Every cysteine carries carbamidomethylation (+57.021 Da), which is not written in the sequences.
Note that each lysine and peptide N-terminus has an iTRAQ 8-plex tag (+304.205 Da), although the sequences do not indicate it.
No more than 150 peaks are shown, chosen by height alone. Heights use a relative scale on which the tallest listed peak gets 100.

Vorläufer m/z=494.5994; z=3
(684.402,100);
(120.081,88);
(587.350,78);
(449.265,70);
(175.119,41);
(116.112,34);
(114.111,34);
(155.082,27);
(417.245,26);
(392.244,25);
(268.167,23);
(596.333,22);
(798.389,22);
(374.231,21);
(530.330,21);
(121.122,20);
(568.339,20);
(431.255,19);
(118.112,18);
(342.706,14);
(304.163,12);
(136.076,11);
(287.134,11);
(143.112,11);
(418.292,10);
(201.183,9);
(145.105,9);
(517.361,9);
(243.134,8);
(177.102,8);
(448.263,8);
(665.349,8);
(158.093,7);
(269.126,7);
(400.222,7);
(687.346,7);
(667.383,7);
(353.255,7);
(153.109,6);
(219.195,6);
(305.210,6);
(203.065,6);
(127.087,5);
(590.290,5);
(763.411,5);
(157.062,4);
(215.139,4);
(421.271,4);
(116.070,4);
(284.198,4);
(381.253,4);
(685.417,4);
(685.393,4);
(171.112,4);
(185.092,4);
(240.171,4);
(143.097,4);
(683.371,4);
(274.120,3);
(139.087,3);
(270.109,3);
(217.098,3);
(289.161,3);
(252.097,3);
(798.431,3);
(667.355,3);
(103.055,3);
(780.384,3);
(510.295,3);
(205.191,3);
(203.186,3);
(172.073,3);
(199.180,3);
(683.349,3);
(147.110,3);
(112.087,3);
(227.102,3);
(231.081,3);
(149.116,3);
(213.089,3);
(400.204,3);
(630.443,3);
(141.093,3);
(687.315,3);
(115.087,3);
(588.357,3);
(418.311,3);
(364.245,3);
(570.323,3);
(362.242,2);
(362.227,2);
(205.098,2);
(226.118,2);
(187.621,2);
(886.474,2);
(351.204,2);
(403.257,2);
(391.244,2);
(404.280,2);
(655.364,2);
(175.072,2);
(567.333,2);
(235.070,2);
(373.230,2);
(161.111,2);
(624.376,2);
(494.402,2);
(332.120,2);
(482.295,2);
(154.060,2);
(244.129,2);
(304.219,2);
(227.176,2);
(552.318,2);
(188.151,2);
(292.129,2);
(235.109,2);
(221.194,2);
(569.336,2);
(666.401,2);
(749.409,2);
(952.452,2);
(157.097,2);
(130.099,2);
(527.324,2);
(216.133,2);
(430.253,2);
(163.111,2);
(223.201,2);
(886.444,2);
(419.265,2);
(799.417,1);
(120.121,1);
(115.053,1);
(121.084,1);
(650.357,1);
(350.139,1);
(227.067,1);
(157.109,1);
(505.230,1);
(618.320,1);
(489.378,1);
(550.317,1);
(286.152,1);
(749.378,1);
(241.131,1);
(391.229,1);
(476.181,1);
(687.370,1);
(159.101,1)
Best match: SGFSDPGLLER
Confidence: very strong
PTMs: only the fixed ones | Molecular formula: C58[13C]7H104N17[15N]O21 | Precursor error: -4.4 ppm | Intensity explained: 66% | From protein: Deoxynucleoside triphosphate triphosphohydrolase SAMHD1 (SAMHD1, A0ABI8AJ15) | Location: 57-67
Fragment annotation: 175.119: y1 +R | 304.163: y2 +E | 417.245: y3 +L | 530.330: y4 +L | 587.350: y5 +G | 684.402: y6 +P | 342.706: y6^2+ | 799.417: y7 +D | 400.222: y7^2+ | 886.474: y8 +S | 392.244: b1 +S | 449.265: b2 +G | 596.333: b3 +F | 683.371: b4 +S | 798.389: b5 +D | 952.452: b7 +PG | 157.109: y1-H2O | 158.093: y1-NH3 | 286.152: y2-H2O | 287.134: y2-NH3 | 570.323: y5-NH3 | 666.401: y6-H2O | 667.383: y6-NH3 | 431.255: b2-H2O | 665.349: b4-H2O | 780.384: b5-H2O | 364.245: a1 | 421.271: a2 | 568.339: a3 | 127.087: internal-PG-CO | 155.082: internal-PG | 171.112: internal-GL | 175.072: internal-SD-CO | 177.102: internal-GF-CO | 185.092: internal-DP-CO | 199.180: internal-LL-CO | 203.065: internal-SD | 205.098: internal-GF | 213.089: internal-DP | 215.139: internal-LE-CO | 217.098: internal-FS-H2O | 227.176: internal-LL | 235.109: internal-FS | 243.134: internal-LE | 268.167: internal-PGL | 270.109: internal-DPG | 274.120: internal-GFS-H2O | 284.198: internal-GLL | 292.129: internal-GFS | 381.253: internal-PGLL | 510.295: internal-PGLLE | 112.087: imm(R-NH3) | 114.111: reporter ion | 116.112: reporter ion | 118.112: reporter ion | 120.121: reporter ion | 121.122: reporter ion | 588.357: y5 iso1

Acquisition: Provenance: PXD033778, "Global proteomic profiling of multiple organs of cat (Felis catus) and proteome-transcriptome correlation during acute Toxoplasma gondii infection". The sample under study is from Felis catus. Sample conditions: time: 7 days post-infection. Proteins were digested with trypsin. MS used: TripleTOF 5600.